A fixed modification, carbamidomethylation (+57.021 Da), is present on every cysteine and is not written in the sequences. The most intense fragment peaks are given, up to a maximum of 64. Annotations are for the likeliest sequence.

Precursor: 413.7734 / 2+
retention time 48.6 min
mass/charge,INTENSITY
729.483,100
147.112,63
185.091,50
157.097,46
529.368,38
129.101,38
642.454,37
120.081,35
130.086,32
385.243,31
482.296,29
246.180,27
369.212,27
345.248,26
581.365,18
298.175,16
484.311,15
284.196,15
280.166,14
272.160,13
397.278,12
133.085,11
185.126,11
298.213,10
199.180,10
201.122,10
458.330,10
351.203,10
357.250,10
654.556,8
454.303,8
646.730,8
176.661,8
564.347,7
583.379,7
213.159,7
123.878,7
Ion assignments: y1 +K at 147.112, y2 +V at 246.180, y3 +V at 345.248, y4 +I at 458.330, y5 +A at 529.368, y6 +I at 642.454, y7 +S at 729.483, b2 +PS at 185.091, b3 +I at 298.175, b4 +A at 369.212, b5 +I at 482.296, b6 +V at 581.365, y1-H2O at 129.101, y1-NH3 at 130.086, b3-H2O at 280.166, b4-H2O at 351.203, a2 at 157.097, a5 at 454.303, int IA at 185.126, int SI at 201.122, int IV at 213.159, int SIA at 272.160, int AIV at 284.196, int IAI at 298.213, int SIAI at 385.243, int IAIV at 397.278
Best match: PSIAIVVK (99%)
Mods: none | Precursor error: -0.2 ppm | Intensity explained: 85% | Backbone bonds with an ion: 7 of 7 | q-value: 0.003 | Protein: Thioredoxin domain-containing protein 9 (txdc-9, Q11183) | Protein positions: 139-146 | Measured neutral mass: 825.532 Da | Termini: one end was not made by the enzyme

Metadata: The sample comes from Caenorhabditis elegans. The sample: material: embryos; treatment: heat stress (26 °C); extract: GFP-Trap immunoprecipitation. Enzyme: trypsin. Precursors were fragmented using HCD; instrument: Orbitrap Exploris 480.